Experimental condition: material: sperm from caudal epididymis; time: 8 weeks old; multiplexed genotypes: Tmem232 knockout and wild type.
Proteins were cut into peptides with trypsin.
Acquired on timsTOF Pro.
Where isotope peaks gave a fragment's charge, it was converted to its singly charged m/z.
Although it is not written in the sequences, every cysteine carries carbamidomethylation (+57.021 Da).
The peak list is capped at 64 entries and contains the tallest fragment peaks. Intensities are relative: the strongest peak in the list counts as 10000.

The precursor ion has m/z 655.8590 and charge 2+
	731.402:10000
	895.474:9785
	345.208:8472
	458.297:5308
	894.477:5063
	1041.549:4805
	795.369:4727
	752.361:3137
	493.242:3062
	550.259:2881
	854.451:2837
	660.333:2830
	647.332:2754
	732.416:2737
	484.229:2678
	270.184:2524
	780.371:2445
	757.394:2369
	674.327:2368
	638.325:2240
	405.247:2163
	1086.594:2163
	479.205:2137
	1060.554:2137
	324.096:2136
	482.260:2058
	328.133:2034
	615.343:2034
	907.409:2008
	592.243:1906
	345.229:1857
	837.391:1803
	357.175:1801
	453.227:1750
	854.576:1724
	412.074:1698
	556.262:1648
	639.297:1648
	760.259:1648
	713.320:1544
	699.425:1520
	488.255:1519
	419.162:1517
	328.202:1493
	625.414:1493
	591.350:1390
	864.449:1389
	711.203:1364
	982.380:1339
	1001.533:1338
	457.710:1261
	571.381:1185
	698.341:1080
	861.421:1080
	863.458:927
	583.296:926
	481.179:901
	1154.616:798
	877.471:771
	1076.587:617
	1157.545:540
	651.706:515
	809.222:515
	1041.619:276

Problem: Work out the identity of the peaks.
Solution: 270.184 [b3], 345.208 [y3], 458.297 [y4], 571.381 [y5], 731.402 [y6], 894.477 [y7], 1041.549 [y8], 1154.616 [y9]

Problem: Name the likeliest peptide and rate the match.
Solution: GVLFYCILPTK 99%